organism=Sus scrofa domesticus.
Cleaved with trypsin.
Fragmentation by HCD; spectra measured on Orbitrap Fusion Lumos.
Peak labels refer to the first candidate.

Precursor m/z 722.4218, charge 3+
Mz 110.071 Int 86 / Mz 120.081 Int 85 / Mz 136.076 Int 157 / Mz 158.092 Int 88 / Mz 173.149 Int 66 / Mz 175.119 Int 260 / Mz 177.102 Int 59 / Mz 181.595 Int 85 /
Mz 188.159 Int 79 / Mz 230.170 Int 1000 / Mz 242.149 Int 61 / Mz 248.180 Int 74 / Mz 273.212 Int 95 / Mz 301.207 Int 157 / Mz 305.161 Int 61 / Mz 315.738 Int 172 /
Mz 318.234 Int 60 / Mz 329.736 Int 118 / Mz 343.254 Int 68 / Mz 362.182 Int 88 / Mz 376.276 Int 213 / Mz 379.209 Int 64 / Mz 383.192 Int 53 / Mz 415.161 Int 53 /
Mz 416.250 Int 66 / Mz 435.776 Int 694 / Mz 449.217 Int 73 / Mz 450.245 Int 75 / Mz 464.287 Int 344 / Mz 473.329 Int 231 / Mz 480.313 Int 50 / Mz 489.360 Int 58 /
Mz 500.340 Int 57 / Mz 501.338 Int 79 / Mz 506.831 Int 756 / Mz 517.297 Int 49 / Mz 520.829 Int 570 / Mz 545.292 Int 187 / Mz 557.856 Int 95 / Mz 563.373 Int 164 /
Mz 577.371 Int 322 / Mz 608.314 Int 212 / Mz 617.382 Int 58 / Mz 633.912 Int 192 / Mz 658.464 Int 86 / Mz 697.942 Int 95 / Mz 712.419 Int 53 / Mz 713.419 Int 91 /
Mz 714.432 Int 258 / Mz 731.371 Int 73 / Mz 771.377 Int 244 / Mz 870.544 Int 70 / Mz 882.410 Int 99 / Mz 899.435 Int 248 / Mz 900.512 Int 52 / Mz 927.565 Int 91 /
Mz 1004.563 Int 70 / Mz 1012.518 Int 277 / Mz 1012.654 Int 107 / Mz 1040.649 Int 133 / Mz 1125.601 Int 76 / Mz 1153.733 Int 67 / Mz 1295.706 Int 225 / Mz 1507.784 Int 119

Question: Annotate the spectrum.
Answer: y1 (175.119) | y3 (379.209) | y4 (450.245) | y6 (608.314) | y7 (771.377) | y8 (899.435) | y9 (1012.518) | y10 (1125.601) | y12 (1295.706) | y14 (1507.784) | b1 (301.207) | b2 (658.464) | b2^2 (329.736) | b4 (870.544) | b4^2 (435.776) | b5 (927.565) | b5^2 (464.287) | b6 (1040.649) | b6^2 (520.829) | b7 (1153.733) | b7^2 (577.371) | b8^2 (633.912) | b9^2 (697.942) | y1-NH3 (158.092) | y2-NH3 (305.161) | y3-NH3 (362.182) | y3-NH3^2 (181.595) | y8-NH3 (882.410) | a1 (273.212) | a6 (1012.654) | int(LQ) (242.149) | int(PDGL) (383.192) | imm(F) (120.081) | imm(Y) (136.076) | cleaved tag (230.170)

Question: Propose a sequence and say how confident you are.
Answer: (+229.16)-AK(+229.16)PDGLILQYGTAGFR, 99%

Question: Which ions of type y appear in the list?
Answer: y1, y3, y4, y6, y7, y8, y9, y10, y12 and y14.